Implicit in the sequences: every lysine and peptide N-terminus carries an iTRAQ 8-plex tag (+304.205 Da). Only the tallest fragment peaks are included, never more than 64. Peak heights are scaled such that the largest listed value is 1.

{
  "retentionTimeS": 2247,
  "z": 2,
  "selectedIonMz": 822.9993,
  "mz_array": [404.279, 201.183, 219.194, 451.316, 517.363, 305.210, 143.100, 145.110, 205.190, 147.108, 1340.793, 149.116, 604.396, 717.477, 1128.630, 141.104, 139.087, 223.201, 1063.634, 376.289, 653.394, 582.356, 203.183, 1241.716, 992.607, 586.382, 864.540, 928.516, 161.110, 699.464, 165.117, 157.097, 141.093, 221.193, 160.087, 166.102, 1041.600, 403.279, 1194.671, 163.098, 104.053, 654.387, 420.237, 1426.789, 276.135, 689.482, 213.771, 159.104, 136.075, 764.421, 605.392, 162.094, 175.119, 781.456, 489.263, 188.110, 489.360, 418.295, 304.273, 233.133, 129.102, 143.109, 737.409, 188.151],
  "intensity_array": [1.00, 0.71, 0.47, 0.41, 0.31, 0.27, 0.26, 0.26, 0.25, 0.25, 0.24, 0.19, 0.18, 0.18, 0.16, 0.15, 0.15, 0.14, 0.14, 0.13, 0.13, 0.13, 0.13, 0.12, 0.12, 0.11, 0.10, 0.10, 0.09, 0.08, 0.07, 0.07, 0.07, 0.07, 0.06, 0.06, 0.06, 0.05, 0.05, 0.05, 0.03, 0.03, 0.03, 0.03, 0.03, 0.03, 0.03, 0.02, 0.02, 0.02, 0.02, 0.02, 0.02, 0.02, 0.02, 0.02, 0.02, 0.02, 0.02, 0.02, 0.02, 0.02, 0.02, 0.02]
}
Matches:
1. VISLFQAMK (near certain, 99%)
Theoretical neutral mass: 1643.9894 Da | Intensity explained: 48% | Cleavages seen: 8 of 8 | Species: Acanthochromis polyacanthus
Assigned peaks: 104.05 = M immonium | 276.14 = int. FQ | 305.21 = intact tag | 376.29 = a1 | 404.28 = b1 | 451.32 = y1 | 517.36 = b2 | 582.36 = y2 | 586.38 = b3-H2O | 604.40 = b3 | 653.39 = y3 | 689.48 = a4 | 699.46 = b4-H2O | 717.48 = b4 | 764.42 = y4-NH3 | 781.46 = y4 | 864.54 = b5 | 928.52 = y5 | 992.61 = b6 | 1041.60 = y6 | 1063.63 = b7 | 1128.63 = y7 | 1194.67 = b8 | 1241.72 = y8

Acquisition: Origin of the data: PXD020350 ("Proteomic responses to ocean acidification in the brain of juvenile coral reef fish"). Species of origin: Acanthochromis polyacanthus. Sample details: material: whole brain; time: juvenile, 5 weeks old; extract: protein, tryptic peptides, SCX fractionated; mixed channels: control and elevated CO2 (short-term, long-term, inter-generational) for sensitive and tolerant parental phenotypes. Cleaved with trypsin. The measurements were made on Q Exactive HF.